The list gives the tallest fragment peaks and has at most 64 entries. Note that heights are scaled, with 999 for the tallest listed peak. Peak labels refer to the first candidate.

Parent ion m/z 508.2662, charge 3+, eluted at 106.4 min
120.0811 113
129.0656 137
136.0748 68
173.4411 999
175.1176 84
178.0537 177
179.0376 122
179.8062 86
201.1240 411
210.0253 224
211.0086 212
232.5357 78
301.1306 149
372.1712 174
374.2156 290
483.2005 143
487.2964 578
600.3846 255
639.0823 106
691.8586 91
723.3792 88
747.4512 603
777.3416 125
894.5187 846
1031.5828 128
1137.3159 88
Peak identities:
imm. F 120.08
b2 129.07
imm. Y 136.07
y1 175.12
internal-YH 301.13
y3 374.22
y4 487.30
y5 600.38
y6 747.45
y7 894.52
y8 1031.58
Shortlist:
- GAEAYHFFILAQR (near certain)
Modifications: none; Theoretical neutral mass: 1521.7728 Da; Matched intensity: 51%; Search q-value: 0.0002; Protein match: WD repeat-containing protein 35 (Wdr35, Q8BND3)

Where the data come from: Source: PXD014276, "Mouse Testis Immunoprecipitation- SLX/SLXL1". Sample: Mus musculus. Experimental condition: material: testis lysate; treatment: SLX/SLXL1 antibody immunoprecipitation. Enzymatic digestion was performed using trypsin. Fragmentation type: HCD.